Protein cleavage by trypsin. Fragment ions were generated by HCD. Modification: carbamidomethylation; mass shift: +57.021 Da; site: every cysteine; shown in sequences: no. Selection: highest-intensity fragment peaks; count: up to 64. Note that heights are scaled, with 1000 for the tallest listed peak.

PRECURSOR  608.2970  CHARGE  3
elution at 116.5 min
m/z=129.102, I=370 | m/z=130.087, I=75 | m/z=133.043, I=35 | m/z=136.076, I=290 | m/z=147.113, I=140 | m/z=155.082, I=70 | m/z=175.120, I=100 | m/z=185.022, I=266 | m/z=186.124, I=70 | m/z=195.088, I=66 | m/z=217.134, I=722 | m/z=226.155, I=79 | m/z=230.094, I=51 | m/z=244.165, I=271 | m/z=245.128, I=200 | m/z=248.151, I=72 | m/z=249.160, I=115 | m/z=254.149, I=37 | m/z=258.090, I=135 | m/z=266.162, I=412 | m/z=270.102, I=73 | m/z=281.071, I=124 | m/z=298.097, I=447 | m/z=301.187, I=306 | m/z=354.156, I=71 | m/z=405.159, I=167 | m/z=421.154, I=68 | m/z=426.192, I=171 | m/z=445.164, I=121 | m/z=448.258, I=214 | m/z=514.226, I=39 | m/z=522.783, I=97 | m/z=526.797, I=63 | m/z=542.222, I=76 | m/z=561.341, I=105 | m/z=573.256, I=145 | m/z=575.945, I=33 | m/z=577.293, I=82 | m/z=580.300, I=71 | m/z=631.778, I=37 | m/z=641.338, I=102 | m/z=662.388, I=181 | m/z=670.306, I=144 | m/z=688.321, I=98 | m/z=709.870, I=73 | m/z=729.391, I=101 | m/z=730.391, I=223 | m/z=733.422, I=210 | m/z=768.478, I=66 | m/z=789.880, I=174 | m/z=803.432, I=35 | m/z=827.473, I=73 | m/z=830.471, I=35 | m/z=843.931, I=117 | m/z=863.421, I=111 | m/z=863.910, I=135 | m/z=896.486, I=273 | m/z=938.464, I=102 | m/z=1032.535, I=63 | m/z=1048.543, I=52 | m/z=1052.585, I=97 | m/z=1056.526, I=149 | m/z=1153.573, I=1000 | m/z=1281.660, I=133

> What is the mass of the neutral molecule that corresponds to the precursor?
1821.869 Da. Working: subtract the proton mass 1.00728 from the m/z, then multiply by 3.

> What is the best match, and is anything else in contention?
  PFCHKPCYATLFGPK [99%]

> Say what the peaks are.
129.102 is y1-H2O | 130.087 is y1-NH3 | 133.043 is immonium C(cam) | 136.076 is immonium Y | 147.113 is y1 | 155.082 is int GP | 217.134 is a2 | 226.155 is y2-H2O | 230.094 is int PC-CO | 244.165 is y2 | 245.128 is b2 | 258.090 is int PC | 266.162 is int HK | 270.102 is int CH-CO | 298.097 is int CH | 301.187 is y3 | 405.159 is b3 | 421.154 is int PCY | 426.192 is int CHK | 445.164 is int FCH | 448.258 is y4 | 514.226 is a4 | 542.222 is b4 | 561.341 is y5 | 575.945 is y14+++ | 577.293 is y10++ | 631.778 is b10++ | 641.338 is y11++ | 662.388 is y6 | 670.306 is b5 | 688.321 is b11++ | 709.870 is y12++ | 733.422 is y7 | 789.880 is y13++ | 863.421 is y14++ | 896.486 is y8 | 1056.526 is y9 | 1153.573 is y10 | 1281.660 is y11